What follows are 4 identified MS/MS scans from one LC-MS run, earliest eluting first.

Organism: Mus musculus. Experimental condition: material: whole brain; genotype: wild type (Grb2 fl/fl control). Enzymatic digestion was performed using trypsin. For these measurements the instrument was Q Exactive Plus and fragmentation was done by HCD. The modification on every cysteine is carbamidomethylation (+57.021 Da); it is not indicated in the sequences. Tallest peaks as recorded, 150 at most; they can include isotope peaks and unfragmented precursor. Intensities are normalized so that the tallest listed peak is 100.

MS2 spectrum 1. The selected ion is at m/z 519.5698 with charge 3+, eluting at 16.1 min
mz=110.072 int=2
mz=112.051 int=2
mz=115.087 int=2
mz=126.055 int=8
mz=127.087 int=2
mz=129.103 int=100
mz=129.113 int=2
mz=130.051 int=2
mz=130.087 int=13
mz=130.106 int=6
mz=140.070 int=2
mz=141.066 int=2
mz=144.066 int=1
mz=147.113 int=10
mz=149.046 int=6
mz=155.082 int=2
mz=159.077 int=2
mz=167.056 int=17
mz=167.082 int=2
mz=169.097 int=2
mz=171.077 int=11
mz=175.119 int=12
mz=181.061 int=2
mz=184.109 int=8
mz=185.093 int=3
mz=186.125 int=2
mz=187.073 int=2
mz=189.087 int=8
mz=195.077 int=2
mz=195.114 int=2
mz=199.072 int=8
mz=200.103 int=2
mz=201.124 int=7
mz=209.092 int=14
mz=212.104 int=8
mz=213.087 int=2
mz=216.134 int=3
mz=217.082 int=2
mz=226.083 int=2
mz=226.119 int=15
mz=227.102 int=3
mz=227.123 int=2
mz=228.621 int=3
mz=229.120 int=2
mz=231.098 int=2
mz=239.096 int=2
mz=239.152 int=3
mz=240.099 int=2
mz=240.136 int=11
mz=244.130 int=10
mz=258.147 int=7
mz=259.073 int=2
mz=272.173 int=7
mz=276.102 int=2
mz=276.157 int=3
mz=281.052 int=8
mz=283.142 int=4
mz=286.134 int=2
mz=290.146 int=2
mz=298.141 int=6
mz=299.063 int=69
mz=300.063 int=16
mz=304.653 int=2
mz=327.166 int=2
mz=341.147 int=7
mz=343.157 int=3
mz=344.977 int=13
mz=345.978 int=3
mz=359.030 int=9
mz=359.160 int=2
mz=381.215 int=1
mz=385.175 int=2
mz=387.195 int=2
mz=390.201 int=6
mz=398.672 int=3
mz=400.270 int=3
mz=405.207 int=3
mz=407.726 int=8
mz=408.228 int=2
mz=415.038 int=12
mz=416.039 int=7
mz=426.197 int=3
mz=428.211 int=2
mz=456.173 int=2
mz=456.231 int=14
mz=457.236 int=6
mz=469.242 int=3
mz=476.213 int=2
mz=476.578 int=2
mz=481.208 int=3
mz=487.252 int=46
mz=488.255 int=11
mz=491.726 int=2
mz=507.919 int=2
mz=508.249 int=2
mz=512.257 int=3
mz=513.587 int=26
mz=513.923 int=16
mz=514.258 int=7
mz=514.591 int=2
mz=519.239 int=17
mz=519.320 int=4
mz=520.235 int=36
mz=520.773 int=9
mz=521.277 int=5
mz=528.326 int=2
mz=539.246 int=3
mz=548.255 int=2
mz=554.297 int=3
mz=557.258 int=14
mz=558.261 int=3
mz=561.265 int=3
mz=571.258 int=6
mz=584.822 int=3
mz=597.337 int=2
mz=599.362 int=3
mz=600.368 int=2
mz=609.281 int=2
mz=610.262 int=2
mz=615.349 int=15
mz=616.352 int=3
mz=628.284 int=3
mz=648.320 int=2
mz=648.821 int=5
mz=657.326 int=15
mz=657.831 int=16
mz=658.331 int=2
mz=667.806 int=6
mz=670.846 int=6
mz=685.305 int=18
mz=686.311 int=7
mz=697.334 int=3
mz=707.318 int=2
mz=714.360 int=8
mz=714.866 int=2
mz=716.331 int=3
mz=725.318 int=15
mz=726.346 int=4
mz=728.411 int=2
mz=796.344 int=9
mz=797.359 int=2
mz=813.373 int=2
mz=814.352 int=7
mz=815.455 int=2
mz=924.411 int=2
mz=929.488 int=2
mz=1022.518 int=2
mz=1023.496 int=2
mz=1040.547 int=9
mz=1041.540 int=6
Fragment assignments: 175.119 (y1 +R); 456.231 (y4 +GSH); 228.621 (y4 2+); 571.258 (y5 +D); 286.134 (y5 2+); 628.284 (y6 +G); 685.305 (y7 +G); 343.157 (y7 2+); 814.352 (y8 +E); 491.726 (y10 2+ +PA); 231.098 (b2 +ET); 610.262 (y6-H2O); 796.344 (y8-H2O); 398.672 (y8-H2O 2+); 213.087 (b2-H2O); 428.211 (b4-H2O); 557.258 (b5-H2O); 110.072 (Imm-H); 129.113 (Imm-R); 229.120 (y4 2+ M+1); 457.236 (y4 M+1); 558.261 (b5-H2O M+1); 686.311 (y7 M+1)
Interpretation: ETSKEPAEGGDGSHR (0.90)
Likely interfering peptide: ESGDKPEAQKPNEK (3+, m/z 519.59): 147.113 (y1); 217.082 (b2); 276.157 (y2); 390.201 (y3); 487.252 (y4); 615.349 (y5); 1040.547 (y9)

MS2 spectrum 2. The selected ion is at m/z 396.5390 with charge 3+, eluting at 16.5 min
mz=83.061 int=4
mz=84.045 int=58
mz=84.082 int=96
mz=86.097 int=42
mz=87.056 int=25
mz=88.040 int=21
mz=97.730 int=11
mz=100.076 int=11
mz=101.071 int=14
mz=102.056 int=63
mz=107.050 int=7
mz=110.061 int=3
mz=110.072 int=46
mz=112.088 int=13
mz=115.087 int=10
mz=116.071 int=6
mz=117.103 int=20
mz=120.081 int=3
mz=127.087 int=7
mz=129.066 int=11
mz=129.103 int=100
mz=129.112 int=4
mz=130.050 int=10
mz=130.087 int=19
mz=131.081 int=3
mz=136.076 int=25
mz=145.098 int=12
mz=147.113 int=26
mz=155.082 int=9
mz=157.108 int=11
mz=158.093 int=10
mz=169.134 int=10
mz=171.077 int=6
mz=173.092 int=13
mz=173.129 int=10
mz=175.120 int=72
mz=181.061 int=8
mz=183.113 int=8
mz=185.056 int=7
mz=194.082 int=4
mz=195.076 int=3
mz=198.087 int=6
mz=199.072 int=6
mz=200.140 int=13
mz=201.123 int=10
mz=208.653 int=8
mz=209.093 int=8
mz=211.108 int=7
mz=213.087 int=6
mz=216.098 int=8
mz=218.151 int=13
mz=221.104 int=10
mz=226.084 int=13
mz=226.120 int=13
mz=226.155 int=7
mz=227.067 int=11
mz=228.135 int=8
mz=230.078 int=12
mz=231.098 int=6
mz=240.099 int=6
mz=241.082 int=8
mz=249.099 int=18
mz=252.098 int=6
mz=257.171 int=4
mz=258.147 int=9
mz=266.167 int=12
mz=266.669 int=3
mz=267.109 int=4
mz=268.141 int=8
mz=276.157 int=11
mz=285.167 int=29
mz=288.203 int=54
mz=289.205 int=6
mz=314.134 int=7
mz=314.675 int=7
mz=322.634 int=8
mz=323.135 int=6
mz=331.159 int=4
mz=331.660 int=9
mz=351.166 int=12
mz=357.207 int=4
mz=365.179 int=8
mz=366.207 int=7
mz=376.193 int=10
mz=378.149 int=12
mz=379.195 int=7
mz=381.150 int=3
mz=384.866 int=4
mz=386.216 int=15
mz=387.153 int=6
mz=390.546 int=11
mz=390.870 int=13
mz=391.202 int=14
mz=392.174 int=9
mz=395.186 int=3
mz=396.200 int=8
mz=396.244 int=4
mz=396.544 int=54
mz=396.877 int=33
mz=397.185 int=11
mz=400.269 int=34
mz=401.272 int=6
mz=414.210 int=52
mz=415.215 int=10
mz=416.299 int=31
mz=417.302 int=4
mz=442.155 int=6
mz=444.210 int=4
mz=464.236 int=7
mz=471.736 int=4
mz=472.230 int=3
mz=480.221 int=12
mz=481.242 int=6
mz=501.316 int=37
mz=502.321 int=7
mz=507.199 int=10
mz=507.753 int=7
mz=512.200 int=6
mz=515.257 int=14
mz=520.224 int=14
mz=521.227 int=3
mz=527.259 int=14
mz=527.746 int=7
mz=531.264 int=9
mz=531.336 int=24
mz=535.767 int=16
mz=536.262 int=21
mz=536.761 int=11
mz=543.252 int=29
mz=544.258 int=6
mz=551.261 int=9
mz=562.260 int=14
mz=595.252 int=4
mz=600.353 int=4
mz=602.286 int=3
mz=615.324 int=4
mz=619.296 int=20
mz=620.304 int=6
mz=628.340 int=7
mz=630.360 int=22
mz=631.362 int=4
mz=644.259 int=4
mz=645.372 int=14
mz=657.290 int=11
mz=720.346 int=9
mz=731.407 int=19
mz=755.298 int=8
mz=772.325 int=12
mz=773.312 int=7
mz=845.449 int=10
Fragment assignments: 175.120 (y1 +R); 400.269 (y3 +PK); 501.316 (y4 +T); 630.360 (y5 +E); 731.407 (y6 +T); 366.207 (y6 2+); 845.449 (y7 +N); 228.135 (b2 +VQ); 157.108 (y1-H2O); 158.093 (y1-NH3); 471.736 (y8-H2O 2+); 472.230 (y8-NH3 2+); 535.767 (y9-H2O 2+); 536.262 (y9-NH3 2+); 211.108 (b2-NH3); 200.140 (a2); 84.045 (Imm-E-H2O); 84.082 (Imm-K-NH3); 87.056 (Imm-N); 88.040 (Imm-D); 101.071 (Imm-Q); 102.056 (Imm-E); 112.088 (Imm-R-NH3); 401.272 (y3 M+1); 502.321 (y4 M+1); 536.761 (y9-NH3 2+ M+1); 631.362 (y5 M+1)
Interpretation: VQDNTETPKR (0.99)
Likely interfering peptide: RQEENDKLR (3+, m/z 396.54): 285.167 (b2); 288.203 (y2); 414.210 (b3); 416.299 (y3); 543.252 (b4); 645.372 (y5); 772.325 (b6)

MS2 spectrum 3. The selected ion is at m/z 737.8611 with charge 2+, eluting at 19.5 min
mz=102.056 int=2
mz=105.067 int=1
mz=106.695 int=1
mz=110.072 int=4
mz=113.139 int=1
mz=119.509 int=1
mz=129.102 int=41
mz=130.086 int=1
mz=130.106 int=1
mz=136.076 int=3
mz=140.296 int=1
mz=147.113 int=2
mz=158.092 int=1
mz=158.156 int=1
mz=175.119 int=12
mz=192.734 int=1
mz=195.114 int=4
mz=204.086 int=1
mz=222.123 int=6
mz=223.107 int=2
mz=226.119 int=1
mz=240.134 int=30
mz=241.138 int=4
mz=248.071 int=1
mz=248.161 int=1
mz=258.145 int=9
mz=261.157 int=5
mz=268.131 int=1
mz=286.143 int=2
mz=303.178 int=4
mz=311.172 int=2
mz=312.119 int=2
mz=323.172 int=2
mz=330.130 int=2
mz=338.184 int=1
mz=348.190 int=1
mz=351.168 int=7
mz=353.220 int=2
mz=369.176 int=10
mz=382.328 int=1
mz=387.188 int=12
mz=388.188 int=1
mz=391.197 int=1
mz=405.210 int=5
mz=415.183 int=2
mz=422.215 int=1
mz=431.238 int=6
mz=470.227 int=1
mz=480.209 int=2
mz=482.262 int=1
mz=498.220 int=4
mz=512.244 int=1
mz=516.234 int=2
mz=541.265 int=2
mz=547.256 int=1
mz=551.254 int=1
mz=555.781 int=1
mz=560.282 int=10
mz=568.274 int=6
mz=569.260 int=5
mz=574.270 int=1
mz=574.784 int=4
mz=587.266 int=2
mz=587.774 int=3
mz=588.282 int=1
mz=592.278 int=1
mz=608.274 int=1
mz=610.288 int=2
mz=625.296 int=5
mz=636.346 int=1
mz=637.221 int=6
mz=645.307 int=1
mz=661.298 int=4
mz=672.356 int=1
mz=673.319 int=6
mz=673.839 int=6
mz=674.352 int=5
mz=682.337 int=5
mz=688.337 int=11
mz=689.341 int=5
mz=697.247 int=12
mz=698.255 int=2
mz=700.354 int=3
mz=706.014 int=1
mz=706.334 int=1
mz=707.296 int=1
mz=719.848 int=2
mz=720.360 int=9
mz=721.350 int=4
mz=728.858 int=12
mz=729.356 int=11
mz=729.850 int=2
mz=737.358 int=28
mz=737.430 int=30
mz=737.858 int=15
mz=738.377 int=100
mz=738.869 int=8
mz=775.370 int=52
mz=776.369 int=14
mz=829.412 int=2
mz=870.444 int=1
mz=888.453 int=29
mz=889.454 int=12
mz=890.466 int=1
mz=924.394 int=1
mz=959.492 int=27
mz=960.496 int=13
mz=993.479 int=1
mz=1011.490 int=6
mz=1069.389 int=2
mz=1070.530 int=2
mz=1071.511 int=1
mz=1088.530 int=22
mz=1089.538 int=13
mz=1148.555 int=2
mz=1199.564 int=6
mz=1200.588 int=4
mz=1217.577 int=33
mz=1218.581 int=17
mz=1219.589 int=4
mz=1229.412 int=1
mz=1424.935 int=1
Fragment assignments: 175.119 (y1 +R); 303.178 (y2 +Q); 431.238 (y3 +Q); 560.282 (y4 +E); 688.337 (y5 +Q); 775.370 (y6 +S); 888.453 (y7 +L); 959.492 (y8 +A); 1088.530 (y9 +E); 1217.577 (y10 +E); 258.145 (b2 +EK); 387.188 (b3 +E); 516.234 (b4 +E); 587.266 (b5 +A); 700.354 (b6 +L); 158.092 (y1-NH3); 870.444 (y7-H2O); 1070.530 (y9-H2O); 1071.511 (y9-NH3); 1199.564 (y10-H2O); 240.134 (b2-H2O); 369.176 (b3-H2O); 498.220 (b4-H2O); 569.260 (b5-H2O); 682.337 (b6-H2O); 102.056 (a1); 672.356 (a6); 728.858 (p-H2O 2+); 737.858 (p 2+); 312.119 (internal EEA-H2O); 330.130 (internal EEA); 241.138 (b2-H2O M+1); 388.188 (b3 M+1); 689.341 (y5 M+1); 729.356 (p-H2O 2+ M+1); 776.369 (y6 M+1); 889.454 (y7 M+1); 960.496 (y8 M+1); 1089.538 (y9 M+1); 1218.581 (y10 M+1); 1219.589 (y10 M+2)
Interpretation: EKEEALSQEQQR (0.99)

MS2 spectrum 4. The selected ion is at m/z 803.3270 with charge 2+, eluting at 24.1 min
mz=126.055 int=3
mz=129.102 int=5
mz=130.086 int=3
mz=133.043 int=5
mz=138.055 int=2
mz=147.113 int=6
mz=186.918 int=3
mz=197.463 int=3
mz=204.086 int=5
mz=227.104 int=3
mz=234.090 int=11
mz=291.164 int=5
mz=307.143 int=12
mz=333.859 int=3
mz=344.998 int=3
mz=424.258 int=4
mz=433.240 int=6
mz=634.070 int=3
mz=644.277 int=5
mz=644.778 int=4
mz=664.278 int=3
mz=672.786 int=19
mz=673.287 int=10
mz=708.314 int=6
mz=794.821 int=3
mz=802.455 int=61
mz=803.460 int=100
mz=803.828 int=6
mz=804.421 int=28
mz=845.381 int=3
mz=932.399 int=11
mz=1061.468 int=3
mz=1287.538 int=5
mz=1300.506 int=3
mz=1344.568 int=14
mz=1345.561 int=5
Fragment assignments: 147.113 (y1 +K); 307.143 (y2 +C); 708.314 (y5 +CLQ); 845.381 (y6 +H); 932.399 (y7 +S); 1287.538 (y10 +PEE); 644.277 (y10 2+); 1344.568 (y11 +G); 672.786 (y11 2+); 129.102 (y1-H2O); 130.086 (y1-NH3); 664.278 (y11-NH3 2+); 133.043 (a1); 234.090 (a2); 794.821 (p-NH3 2+); 227.104 (internal PE); 644.778 (y10 2+ M+1); 673.287 (y11 2+ M+1); 1345.561 (y11 M+1)
Interpretation: CTGPEESHCLQCK (0.99)